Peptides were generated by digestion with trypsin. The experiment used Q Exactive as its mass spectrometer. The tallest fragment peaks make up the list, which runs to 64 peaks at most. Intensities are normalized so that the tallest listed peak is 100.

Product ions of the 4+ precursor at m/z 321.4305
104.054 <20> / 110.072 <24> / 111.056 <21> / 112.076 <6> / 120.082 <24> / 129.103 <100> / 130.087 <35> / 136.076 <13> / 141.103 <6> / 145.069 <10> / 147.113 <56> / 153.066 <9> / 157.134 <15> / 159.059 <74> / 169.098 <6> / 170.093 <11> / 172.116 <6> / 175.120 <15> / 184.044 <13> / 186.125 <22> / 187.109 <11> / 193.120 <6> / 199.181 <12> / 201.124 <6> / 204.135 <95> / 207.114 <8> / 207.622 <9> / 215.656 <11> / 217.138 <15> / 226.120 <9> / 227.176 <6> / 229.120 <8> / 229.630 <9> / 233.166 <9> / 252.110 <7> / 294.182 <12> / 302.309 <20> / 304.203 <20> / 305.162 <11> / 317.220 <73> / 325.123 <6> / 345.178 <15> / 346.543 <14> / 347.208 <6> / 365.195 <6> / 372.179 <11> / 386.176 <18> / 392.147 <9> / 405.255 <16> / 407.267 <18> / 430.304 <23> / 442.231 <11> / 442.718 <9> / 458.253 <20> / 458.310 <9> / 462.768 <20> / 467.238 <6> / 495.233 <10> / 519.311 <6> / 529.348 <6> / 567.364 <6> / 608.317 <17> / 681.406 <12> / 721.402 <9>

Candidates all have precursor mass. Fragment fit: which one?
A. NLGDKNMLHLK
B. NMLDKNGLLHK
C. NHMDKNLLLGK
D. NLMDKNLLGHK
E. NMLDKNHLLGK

Option E: NMLDKNHLLGK. Matched b and y ions: 1 for A, 7 for B, 6 for C, 5 for D and 11 for E.

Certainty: 0.99
Assigned peaks:
| m/z | ion |
|---|---|
| 129.103 | y(1)-H2O |
| 204.135 | y(2) |
| 317.220 | y(3) |
| 147.113 | y(1) |
| 130.087 | y(1)-NH3 |
| 110.072 | imm H |
| 430.304 | y(4) |
| 186.125 | y(2)-H2O |
| 104.054 | imm M |
| 462.768 | y(8)(2+) |
| 405.255 | y(7)(2+) |
| 346.543 | y(9)(3+) |
| 681.406 | y(6) |
| 215.656 | y(4)(2+) |
| 187.109 | y(2)-NH3 |
| 495.233 | DKNH internal |
| 519.311 | y(9)(2+) |
| 567.364 | y(5) |
| 365.195 | NHL internal |